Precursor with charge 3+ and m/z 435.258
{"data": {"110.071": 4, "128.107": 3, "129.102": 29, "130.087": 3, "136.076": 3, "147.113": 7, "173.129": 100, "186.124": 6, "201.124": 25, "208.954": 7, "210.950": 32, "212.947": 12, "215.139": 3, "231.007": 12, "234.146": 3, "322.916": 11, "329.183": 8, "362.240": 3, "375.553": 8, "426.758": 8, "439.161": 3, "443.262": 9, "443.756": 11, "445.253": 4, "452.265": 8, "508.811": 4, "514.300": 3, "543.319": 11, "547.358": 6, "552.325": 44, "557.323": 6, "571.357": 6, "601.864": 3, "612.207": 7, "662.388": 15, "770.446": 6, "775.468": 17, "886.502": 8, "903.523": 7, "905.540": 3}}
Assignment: TVSLQIDGKKSK
Estimated confidence: 99%
Modifications: none | Chemical formula: C56H102N16O19 | Calculated mass: 1302.7507 Da | Matched intensity: 70% | Backbone bonds with an ion: 10 of 11 | Protein's organism: Homo sapiens
What each peak is: 173.129 [a2], 552.325 [y10^2], 129.102 [y1-H2O], 201.124 [b2], 775.468 [y7], 662.388 [y6], 543.319 [y10-H2O^2], 443.756 [y8-NH3^2], 443.262 [y8-H2O^2], 329.183 [int. SLQ], 452.265 [y8^2], 886.502 [y8-NH3], 147.113 [y1], 903.523 [y8], 547.358 [y5], 186.124 [int. GK], 508.811 [y9^2], 234.146 [y2], 362.240 [y3], 130.087 [y1-NH3], 601.864 [y11^2]

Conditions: The sample analysed here came from Homo sapiens. The peptides result from digestion with trypsin. The method of fragmentation was HCD.